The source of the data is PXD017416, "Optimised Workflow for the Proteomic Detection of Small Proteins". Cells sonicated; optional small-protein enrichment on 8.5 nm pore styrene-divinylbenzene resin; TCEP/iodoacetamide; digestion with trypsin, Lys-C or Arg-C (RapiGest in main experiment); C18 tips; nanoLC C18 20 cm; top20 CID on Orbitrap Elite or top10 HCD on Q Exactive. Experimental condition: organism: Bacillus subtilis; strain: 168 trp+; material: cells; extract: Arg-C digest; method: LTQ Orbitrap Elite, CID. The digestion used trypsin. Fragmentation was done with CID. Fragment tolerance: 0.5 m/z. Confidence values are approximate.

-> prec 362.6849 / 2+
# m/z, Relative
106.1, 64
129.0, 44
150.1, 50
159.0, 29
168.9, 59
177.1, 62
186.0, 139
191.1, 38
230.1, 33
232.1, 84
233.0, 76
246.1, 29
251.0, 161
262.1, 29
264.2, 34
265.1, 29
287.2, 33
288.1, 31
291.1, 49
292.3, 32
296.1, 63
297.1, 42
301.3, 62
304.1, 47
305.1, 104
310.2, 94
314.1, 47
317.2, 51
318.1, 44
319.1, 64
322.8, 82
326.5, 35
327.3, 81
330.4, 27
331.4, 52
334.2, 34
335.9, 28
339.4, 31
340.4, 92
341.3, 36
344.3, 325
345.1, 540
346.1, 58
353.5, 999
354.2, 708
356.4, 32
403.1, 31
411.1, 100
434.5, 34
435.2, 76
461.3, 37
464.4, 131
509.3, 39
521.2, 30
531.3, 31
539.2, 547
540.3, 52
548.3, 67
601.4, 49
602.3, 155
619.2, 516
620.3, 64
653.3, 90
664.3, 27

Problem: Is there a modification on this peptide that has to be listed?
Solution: No modification to report.

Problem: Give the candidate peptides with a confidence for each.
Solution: ANKFSAS [99%]

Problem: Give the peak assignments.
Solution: 106.1 [y1], 177.1 [y2], 264.2 [y3], 411.1 [y4], 539.2 [y5], 653.3 [y6], 327.3 [y6 2+], 186.0 [b2], 314.1 [b3], 461.3 [b4], 548.3 [b5], 619.2 [b6], 310.2 [b6 2+], 159.0 [y2-H2O], 246.1 [y3-H2O], 521.2 [y5-H2O], 296.1 [b3-H2O], 531.3 [b5-NH3], 602.3 [b6-NH3], 353.5 [parent-H2O 2+], 540.3 [y5 isotope], 620.3 [b6 isotope]

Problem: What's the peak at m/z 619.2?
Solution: m/z 619.2 is identified as b6, representing the first 6 residues (ANKFSA), charge 1+.

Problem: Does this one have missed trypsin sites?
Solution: The number of missed sites is 1: after K3.

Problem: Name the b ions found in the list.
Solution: b2, b3, b4, b5 and b6.

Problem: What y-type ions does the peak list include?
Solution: y1, y2, y3, y4, y5 and y6.